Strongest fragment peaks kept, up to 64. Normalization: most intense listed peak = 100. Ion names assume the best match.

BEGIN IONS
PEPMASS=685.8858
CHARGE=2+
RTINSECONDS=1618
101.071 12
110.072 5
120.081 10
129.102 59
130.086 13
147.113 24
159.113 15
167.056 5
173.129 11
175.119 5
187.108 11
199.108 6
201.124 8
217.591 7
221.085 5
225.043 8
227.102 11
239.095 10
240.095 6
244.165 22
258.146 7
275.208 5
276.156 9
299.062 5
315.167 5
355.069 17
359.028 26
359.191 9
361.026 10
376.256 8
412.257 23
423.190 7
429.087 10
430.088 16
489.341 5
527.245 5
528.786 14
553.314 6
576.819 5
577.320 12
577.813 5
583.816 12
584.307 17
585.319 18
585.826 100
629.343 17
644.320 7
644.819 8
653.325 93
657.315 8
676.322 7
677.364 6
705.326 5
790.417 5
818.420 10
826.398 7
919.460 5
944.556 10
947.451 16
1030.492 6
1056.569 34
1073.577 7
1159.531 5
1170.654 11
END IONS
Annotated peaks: 101.071 [imm. Q]; 129.102 [y1-H2O+]; 130.086 [y1-NH3+]; 147.113 [y1+]; 173.129 [a2+]; 201.124 [b2+]; 275.208 [y2+]; 376.256 [y3+]; 489.341 [y4+]; 528.786 [y9-NH3++]; 576.819 [y10-H2O++]; 577.320 [y10-NH3++]; 585.826 [y10++]; 629.343 [y11++]; 677.364 [precursor-NH3++]; 944.556 [y8+]; 1056.569 [y9-NH3+]; 1170.654 [y10+]
Likeliest peptide: LSPENNQVLTKK - high
Chemical formula: C59H103N17O20
Monoisotopic mass: 1369.7565 Da
Mass error: +0.4 ppm
Matched intensity: 40%
Backbone bonds with an ion: 7 of 11
Observed mass: 1369.757 Da
Stretches of unproven order: P3-E4, N5-V8

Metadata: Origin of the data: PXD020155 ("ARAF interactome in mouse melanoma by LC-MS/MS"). Sample organism: Mus musculus. Experimental condition: strain: NRAS-mutated mouse melanoma cells; material: cultured melanoma cells; medium: HAM F-12 with 10% fetal bovine serum; extract: anti-ARAF immunoprecipitation, on-bead tryptic digest. Proteins were digested with trypsin. Acquired on Q Exactive HF-X with HCD.